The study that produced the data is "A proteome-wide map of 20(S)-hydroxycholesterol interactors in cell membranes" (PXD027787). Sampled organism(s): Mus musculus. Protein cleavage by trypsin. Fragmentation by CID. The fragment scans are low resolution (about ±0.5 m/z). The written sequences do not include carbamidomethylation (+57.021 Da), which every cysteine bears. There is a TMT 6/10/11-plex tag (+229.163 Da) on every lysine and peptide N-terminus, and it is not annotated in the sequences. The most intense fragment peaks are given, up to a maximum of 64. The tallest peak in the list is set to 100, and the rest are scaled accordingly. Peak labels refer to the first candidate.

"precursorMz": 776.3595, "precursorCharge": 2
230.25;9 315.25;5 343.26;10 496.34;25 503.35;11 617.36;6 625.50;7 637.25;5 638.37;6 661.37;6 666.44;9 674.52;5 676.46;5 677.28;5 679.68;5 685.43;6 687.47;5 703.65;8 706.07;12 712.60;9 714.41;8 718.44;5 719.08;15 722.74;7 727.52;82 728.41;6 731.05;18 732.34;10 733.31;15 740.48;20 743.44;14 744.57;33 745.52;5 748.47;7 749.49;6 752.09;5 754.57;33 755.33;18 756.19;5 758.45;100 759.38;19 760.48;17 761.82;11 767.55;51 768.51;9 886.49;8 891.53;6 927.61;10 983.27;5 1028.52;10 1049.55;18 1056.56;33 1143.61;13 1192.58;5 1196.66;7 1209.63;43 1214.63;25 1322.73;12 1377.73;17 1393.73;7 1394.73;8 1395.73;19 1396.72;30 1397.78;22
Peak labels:
496.34,y4
625.50,y5
886.49,y7
1049.55,y8
1209.63,y9
343.26,b1
503.35,b2
666.44,b3
927.61,b5
1056.56,b6
1143.61,b7
1214.63,b8
1377.73,b9
1192.58,y9-NH3
1196.66,b8-H2O
315.25,a1
638.37,a3
Candidate sequences:
  LCYTCESAYR 0.99
Mods: only the fixed ones | Molecular formula: C63[13C]4H103N16[15N]O21S2 | Precursor error: -1.0 ppm | Stretches of unproven order: T4-C5